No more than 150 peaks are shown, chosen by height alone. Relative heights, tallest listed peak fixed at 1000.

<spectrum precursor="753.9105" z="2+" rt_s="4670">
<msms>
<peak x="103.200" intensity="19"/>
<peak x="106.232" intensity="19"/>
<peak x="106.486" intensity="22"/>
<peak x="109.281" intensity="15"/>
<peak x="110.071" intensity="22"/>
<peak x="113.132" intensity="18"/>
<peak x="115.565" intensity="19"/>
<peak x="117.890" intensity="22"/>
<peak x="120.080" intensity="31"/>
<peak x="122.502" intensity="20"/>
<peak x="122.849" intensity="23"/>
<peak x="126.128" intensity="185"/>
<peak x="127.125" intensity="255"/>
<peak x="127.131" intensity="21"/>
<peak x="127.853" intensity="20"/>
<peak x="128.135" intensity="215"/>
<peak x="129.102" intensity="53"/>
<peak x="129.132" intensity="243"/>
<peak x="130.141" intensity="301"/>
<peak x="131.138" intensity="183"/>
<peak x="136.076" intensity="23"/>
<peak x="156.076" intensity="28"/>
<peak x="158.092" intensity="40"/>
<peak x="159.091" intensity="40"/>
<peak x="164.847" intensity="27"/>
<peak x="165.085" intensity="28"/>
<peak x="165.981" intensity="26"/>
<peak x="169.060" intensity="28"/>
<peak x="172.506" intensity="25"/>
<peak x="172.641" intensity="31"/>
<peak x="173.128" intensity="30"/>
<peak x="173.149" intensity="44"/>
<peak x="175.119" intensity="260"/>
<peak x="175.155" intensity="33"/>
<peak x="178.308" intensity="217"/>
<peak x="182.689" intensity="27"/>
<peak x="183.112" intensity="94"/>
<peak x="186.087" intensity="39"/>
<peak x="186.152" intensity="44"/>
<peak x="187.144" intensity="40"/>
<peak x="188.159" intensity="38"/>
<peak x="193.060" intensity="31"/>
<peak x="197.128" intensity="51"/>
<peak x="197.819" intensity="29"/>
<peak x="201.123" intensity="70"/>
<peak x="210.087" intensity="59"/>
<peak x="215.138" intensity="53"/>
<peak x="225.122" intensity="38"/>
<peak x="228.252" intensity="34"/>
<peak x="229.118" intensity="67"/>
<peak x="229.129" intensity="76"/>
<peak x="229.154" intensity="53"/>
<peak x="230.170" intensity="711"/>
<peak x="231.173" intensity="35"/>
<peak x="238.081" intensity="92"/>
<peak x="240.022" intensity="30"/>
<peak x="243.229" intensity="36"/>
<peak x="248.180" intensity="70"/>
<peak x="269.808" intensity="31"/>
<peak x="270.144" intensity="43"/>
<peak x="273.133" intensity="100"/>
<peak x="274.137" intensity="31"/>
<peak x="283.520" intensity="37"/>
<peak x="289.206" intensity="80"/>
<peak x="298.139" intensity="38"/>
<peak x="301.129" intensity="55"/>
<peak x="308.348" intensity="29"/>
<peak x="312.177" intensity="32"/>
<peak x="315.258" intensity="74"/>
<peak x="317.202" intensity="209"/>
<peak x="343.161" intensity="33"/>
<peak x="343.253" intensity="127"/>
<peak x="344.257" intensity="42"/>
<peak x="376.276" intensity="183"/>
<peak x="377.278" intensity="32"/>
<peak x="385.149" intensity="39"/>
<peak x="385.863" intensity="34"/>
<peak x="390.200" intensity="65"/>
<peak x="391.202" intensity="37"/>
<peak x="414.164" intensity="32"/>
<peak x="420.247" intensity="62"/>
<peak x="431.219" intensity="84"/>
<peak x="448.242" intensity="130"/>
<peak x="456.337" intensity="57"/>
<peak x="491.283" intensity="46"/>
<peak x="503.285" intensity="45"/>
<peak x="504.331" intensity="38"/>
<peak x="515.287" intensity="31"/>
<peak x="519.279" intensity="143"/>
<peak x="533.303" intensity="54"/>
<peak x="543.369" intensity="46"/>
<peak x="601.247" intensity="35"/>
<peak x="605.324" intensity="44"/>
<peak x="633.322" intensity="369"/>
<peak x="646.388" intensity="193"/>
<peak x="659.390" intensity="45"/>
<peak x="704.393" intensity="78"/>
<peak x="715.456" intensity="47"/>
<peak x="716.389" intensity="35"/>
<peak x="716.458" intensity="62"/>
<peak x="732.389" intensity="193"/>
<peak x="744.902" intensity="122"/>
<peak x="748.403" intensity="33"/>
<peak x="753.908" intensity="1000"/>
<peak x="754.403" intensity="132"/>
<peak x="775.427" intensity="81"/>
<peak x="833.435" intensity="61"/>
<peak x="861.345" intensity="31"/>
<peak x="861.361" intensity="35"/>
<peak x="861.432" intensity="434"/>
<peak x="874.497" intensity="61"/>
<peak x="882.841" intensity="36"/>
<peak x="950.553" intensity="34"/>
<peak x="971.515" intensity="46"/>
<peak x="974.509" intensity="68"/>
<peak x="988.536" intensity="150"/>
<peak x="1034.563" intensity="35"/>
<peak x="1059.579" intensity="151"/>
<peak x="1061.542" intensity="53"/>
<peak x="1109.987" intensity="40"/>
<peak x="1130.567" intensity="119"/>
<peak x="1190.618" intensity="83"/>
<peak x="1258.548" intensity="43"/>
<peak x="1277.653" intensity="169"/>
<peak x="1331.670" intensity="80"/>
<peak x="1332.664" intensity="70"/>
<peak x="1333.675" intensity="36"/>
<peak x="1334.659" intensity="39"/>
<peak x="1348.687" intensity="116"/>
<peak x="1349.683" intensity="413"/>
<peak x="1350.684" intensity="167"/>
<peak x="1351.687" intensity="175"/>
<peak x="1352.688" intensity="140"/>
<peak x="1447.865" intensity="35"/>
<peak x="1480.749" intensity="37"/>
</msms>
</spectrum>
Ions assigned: 175.119 -> y1 | 533.303 -> y5 | 646.388 -> y6 | 775.427 -> y7 | 874.497 -> y8 | 988.536 -> y9 | 1059.579 -> y10 | 1190.618 -> y11 | 317.202 -> b1 | 448.242 -> b2 | 519.279 -> b3 | 633.322 -> b4 | 732.389 -> b5 | 861.432 -> b6 | 974.509 -> b7 | 1061.542 -> b8 | 158.092 -> y1-NH3 | 229.129 -> y2-NH3 | 515.287 -> y5-H2O | 971.515 -> y9-NH3 | 1130.567 -> b9-H2O | 289.206 -> a1 | 420.247 -> a2 | 491.283 -> a3 | 605.324 -> a4 | 704.393 -> a5 | 833.435 -> a6 | 744.902 -> precursor-H2O++ | 753.908 -> precursor++ | 343.161 -> int(NVE) | 230.170 -> tag ion | 126.128 -> tag reporter | 127.125 -> tag reporter | 127.131 -> tag reporter | 128.135 -> tag reporter | 129.132 -> tag reporter | 130.141 -> tag reporter | 131.138 -> tag reporter | 231.173 -> tag ion 13C | 754.403 -> precursor++ 13C
Shortlist: {"[TMT6plex]-SMANVELSSLAR": "99%"}
Formula: C60[13C]4H112N17[15N]O21S; Source protein: Acidic leucine-rich nuclear phosphoprotein 32 family member E (Anp32e, P97822); Location: 48-59; Protein's organism: Mus musculus; Peptide ends: one end was not made by the enzyme; Residues whose order the peaks leave open: S9-A11

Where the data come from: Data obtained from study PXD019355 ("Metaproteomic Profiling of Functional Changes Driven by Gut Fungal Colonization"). The specimen is from Mus musculus. The sample: material: jejunal tissue. Proteins were proteolysed with trypsin. Spectra from Orbitrap Fusion Lumos, fragmentation method HCD.